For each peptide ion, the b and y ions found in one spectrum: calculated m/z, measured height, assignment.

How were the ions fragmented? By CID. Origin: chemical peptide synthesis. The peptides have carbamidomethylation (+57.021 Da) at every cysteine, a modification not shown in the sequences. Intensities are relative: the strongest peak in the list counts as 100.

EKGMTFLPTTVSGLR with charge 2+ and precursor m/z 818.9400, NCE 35
BEGIN PEAKS
258.145 / 2 = b2
315.166 / 1 = b3
345.224 / 2 = y3
432.257 / 4 = y4
446.207 / 3 = b4
531.325 / 3 = y5
547.254 / 2 = b5
632.373 / 5 = y6
661.860 / 2 = y12++
690.371 / 1 = y13++
694.323 / 4 = b6
733.420 / 3 = y7
754.419 / 14 = y14++
807.407 / 17 = b7
830.473 / 100 = y8
943.557 / 30 = y9
1090.625 / 22 = y10
1106.555 / 1 = b10
1191.673 / 21 = y11
1322.714 / 3 = y12
1379.735 / 17 = y13
END PEAKS

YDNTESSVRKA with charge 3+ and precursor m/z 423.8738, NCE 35
BEGIN PEAKS
279.098 / 22 = b2
280.679 / 3 = y5++
324.195 / 14 = y6++
374.251 / 2 = y3
388.717 / 11 = y7++
393.140 / 1 = b3
439.241 / 11 = y8++
473.319 / 2 = y4
494.188 / 2 = b4
496.262 / 100 = y9++
553.775 / 83 = y10++
560.352 / 4 = y5
623.231 / 2 = b5
647.383 / 6 = y6
776.426 / 2 = y7
END PEAKS

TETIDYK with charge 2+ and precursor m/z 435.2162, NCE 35
BEGIN PEAKS
231.098 / 42 = b2
310.176 / 50 = y2
332.145 / 5 = b3
425.203 / 4 = y3
538.287 / 7 = y4
560.256 / 31 = b5
639.335 / 100 = y5
768.377 / 2 = y6
END PEAKS

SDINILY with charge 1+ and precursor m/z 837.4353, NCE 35
BEGIN PEAKS
316.150 / 2 = b3
430.193 / 13 = b4
522.292 / 1 = y4
543.277 / 78 = b5
656.361 / 100 = b6
END PEAKS

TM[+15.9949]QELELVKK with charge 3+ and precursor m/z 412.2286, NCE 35
BEGIN PEAKS
147.113 / 6 = y1
187.642 / 2 = y3++
244.184 / 24 = y4++
249.090 / 14 = b2
275.208 / 7 = y2
308.705 / 4 = y5++
365.247 / 32 = y6++
374.276 / 29 = y3
377.149 / 5 = b3
429.768 / 7 = y7++
487.360 / 46 = y4
493.798 / 100 = y8++
506.192 / 45 = b4
544.786 / 2 = b9++
567.315 / 58 = y9++
616.403 / 20 = y5
619.276 / 15 = b5
729.487 / 2 = y6
748.318 / 15 = b6
858.529 / 2 = y7
861.402 / 2 = b7
960.471 / 3 = b8
END PEAKS

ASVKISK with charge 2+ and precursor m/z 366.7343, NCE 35
BEGIN PEAKS
147.113 / 28 = y1
159.076 / 32 = b2
234.145 / 20 = y2
238.166 / 2 = y4++
258.145 / 4 = b3
287.700 / 42 = y5++
293.682 / 6 = b6++
331.216 / 100 = y6++
347.229 / 51 = y3
386.240 / 10 = b4
475.324 / 70 = y4
499.324 / 22 = b5
574.392 / 83 = y5
586.356 / 37 = b6
661.424 / 20 = y6
END PEAKS

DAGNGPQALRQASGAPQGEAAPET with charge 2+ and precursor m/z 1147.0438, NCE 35
BEGIN PEAKS
346.161 / 13 = y3
417.198 / 5 = y4
488.235 / 2 = y5
674.299 / 3 = y7
810.398 / 1 = b17++
824.390 / 2 = b9
838.909 / 1 = b18++
899.411 / 100 = y9
903.430 / 4 = b19++
938.948 / 10 = b20++
939.969 / 6 = y19++
968.480 / 17 = y20++
970.448 / 9 = y10
974.467 / 70 = b21++
980.491 / 6 = b10
1025.501 / 3 = y21++
1027.469 / 15 = y11
1054.012 / 12 = y22++
1087.515 / 27 = b23++
1089.530 / 8 = y23++
1108.549 / 5 = b11
1114.501 / 16 = y12
1179.587 / 15 = b12
1185.538 / 4 = y13
1266.619 / 12 = b13
1313.597 / 5 = y14
1323.640 / 6 = b14
1394.677 / 73 = b15
1469.698 / 12 = y15
1582.782 / 3 = y16
1619.788 / 6 = b17
1653.819 / 3 = y17
1676.810 / 1 = b18
1805.853 / 5 = b19
1876.890 / 8 = b20
1878.930 / 6 = y19
1947.927 / 25 = b21
END PEAKS

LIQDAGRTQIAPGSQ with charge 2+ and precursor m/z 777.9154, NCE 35
BEGIN PEAKS
234.108 / 1 = y2
388.183 / 63 = y4
459.220 / 31 = y5
572.304 / 2 = y6
584.328 / 1 = b11++
632.854 / 2 = b12++
664.831 / 3 = y13++
700.362 / 1 = y7
704.881 / 10 = b14++
754.421 / 3 = b7
801.410 / 2 = y8
855.468 / 2 = b8
983.527 / 6 = b9
1014.533 / 3 = y10
1085.570 / 1 = y11
1096.611 / 47 = b10
1167.648 / 100 = b11
1200.597 / 1 = y12
1408.754 / 2 = b14
END PEAKS

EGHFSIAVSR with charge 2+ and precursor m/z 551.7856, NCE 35
BEGIN PEAKS
175.119 / 4 = y1
262.151 / 14 = y2
324.130 / 17 = b3
361.219 / 11 = y3
432.257 / 33 = y4
458.754 / 100 = y8++
471.199 / 13 = b4
487.264 / 14 = y9++
545.341 / 16 = y5
558.231 / 2 = b5
632.373 / 65 = y6
671.315 / 6 = b6
742.352 / 4 = b7
779.441 / 57 = y7
841.420 / 7 = b8
928.452 / 3 = b9
END PEAKS

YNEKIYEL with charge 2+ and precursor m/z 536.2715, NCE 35
BEGIN PEAKS
261.145 / 16 = y2
278.114 / 23 = b2
406.203 / 6 = b6++
407.156 / 15 = b3
424.208 / 15 = y3
454.740 / 1 = y7++
470.724 / 100 = b7++
648.335 / 22 = b5
665.387 / 14 = y5
794.429 / 54 = y6
811.398 / 44 = b6
908.472 / 11 = y7
940.441 / 80 = b7
END PEAKS

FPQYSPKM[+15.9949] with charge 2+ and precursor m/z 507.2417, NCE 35
BEGIN PEAKS
166.053 / 7 = y1
245.128 / 8 = b2
294.148 / 5 = y2
373.187 / 6 = b3
385.181 / 6 = y6++
391.201 / 23 = y3
424.719 / 2 = b7++
433.707 / 100 = y7++
478.233 / 19 = y4
536.250 / 6 = b4
623.282 / 10 = b5
641.296 / 27 = y5
769.355 / 19 = y6
848.430 / 15 = b7
866.408 / 3 = y7
END PEAKS

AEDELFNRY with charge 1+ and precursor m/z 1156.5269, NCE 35
BEGIN PEAKS
558.241 / 2 = b5
599.294 / 2 = y4
705.309 / 1 = b6
712.378 / 26 = y5
841.420 / 100 = y6
956.447 / 33 = y7
975.453 / 14 = b8
END PEAKS